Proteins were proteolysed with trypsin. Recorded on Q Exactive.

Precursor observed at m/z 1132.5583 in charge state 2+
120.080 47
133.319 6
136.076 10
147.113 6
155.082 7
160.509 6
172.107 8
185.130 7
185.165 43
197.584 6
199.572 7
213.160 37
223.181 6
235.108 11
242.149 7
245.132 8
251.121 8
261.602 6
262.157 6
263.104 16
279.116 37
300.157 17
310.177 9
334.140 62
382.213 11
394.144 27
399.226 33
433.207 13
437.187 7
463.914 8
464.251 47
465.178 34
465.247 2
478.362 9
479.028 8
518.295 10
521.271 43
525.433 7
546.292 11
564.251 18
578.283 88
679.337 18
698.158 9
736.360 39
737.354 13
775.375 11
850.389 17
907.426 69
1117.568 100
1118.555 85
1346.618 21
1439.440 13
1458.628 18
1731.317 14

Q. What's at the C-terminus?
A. Lysine, symbol K.

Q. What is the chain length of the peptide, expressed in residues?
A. A total of 23 residues.

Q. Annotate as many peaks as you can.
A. y1 at 147.113 | y2 at 310.177 | y4 at 464.251 | y5 at 521.271 | y6 at 578.283 | y7 at 679.337 | y8 at 736.360 | y9 at 850.389 | y10 at 907.426 | y12 at 1117.568 | y15 at 1346.618 | b2 at 213.160 | b4 at 399.226 | b5 at 546.292 | a2 at 185.165 | a5 at 518.295 | internal-GP at 155.082 | internal-IA at 185.130 | internal-DF-CO at 235.108 | internal-IQ at 242.149 | internal-MI at 245.132 | internal-FM-CO at 251.121 | internal-DF at 263.104 | internal-FM at 279.116 | internal-IAD at 300.157 | internal-ADF at 334.140 | internal-DFM at 394.144 | internal-ADFM at 465.178 | imm. F at 120.080 | imm. Y at 136.076

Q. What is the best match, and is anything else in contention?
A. VIADFMIQGGDPLGNGTGGPGYK
Estimated probability: 99%
Other possibilities: -

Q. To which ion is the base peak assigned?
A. The peak at m/z 1117.568 is y12: the last 12 residues (PLGNGTGGPGYK), charge 1+.

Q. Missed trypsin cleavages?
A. There are none.

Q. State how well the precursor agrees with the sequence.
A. Using the theoretical m/z of 1132.5544, one obtains an error of +3.4 ppm.

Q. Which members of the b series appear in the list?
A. b2, b4 and b5.